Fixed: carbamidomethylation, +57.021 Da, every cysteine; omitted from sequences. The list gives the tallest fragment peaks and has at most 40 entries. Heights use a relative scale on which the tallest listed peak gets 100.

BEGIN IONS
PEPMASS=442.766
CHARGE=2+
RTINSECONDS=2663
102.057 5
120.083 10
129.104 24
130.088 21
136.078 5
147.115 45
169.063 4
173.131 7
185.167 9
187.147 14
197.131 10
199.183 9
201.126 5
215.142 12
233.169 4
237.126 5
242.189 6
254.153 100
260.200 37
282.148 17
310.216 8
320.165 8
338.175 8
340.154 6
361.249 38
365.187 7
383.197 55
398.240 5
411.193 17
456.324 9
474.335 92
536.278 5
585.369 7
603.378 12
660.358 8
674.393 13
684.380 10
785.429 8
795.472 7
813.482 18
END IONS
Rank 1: AN[Ammonia-loss]LEITLK (prob. 0.70)
Annotated peaks: 102.06: E immonium | 129.10: y1-H2O | 130.09: y1-NH3 | 147.12: y1 | 169.06: b2 | 187.15: internal IT-CO | 197.13: internal IT-H2O | 215.14: internal IT | 242.19: y2-H2O | 254.15: a3 | 260.20: y2 | 282.15: b3 | 340.15: internal N[Ammonia-loss]LE | 361.25: y3 | 383.20: a4 | 398.24: y7-H2O++ | 411.19: b4 | 456.32: y4-H2O | 474.34: y4 | 585.37: y5-H2O | 603.38: y5 | 795.47: y7-H2O | 813.48: y7

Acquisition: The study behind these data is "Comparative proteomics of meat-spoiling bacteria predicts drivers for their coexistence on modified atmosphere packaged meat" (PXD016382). The sample: material: bacterial cells; medium: meat simulation medium; time: exponential growth phase. The protein sample was treated with trypsin for digestion. Fragmentation: HCD; instrument: Q Exactive HF-X.